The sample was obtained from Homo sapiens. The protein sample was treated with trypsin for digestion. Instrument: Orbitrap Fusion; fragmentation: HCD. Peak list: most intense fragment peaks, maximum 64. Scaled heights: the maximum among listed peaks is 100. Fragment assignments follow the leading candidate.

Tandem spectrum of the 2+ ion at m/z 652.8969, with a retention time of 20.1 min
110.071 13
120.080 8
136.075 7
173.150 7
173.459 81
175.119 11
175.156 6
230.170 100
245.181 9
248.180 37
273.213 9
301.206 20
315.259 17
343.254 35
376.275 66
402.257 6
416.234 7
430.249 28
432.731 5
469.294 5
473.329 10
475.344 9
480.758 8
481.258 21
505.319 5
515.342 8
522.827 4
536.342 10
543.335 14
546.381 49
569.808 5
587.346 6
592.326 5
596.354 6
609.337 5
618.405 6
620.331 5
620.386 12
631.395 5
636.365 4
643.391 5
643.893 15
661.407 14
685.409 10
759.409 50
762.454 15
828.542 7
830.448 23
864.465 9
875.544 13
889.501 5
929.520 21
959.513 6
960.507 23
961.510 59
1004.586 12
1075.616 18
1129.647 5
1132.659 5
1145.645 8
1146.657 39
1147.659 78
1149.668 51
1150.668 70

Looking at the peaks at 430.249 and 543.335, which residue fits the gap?
A gap of 113.086 fits leucine or isoleucine (L/I), residue mass 113.084.

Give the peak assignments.
376.28  y1
475.34  y2
546.38  y3
661.41  y4
762.45  y5
875.54  y6
1004.59  y7
301.21  b1
430.25  b2
543.34  b3
759.41  b5
830.45  b6
929.52  b7
643.39  y4-H2O
273.21  a1
402.26  a2
515.34  a3
643.89  precursor-H2O^2
230.17  cleaved tag

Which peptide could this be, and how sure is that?
[TMT6plex]-AELTDAVK[TMT6plex]
Reliability: 99%

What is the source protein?
Prostate-specific antigen (KLK3, P07288), residues 130 to 137.

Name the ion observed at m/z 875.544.
m/z 875.544 is y6: the last 6 residues (LTDAVK), charge 1+.